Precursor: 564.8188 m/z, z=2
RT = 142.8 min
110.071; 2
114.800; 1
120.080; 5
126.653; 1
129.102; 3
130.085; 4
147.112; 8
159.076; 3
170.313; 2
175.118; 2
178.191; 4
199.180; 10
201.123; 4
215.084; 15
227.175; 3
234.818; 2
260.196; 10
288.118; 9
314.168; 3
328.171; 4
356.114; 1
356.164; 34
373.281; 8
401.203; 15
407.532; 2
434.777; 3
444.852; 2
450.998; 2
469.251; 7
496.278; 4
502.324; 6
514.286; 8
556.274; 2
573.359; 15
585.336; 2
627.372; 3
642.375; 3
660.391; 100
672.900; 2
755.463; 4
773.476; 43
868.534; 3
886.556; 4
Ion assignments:
129.102 y1-H2O
130.085 y1-NH3
147.112 y1
159.076 internal-SA
199.180 internal-LL-CO
201.123 internal-LS
215.084 a2
227.175 internal-LL
260.196 y2
288.118 internal-SAE
314.168 internal-AEL
328.171 a3
356.164 b3
373.281 y3
401.203 internal-LSAE
434.777 y8-H2O^2+
469.251 b4
502.324 y4
556.274 b5
573.359 y5
642.375 y6-H2O
660.391 y6
755.463 y7-H2O
773.476 y7
868.534 y8-H2O
886.556 y8
What it could be:
1. C[Pyro-carbamidomethyl]VLLSAELLK	moderate, 75%

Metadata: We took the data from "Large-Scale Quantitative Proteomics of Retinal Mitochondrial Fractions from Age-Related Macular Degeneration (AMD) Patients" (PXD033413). The sample was prepared from Homo sapiens. Recorded for this sample: material: retinal pigment epithelium, organelle-enriched fraction; clinical group: early AMD (Minnesota Grading System stage 2). The proteins were cleaved with trypsin. Measured on Orbitrap Fusion Lumos.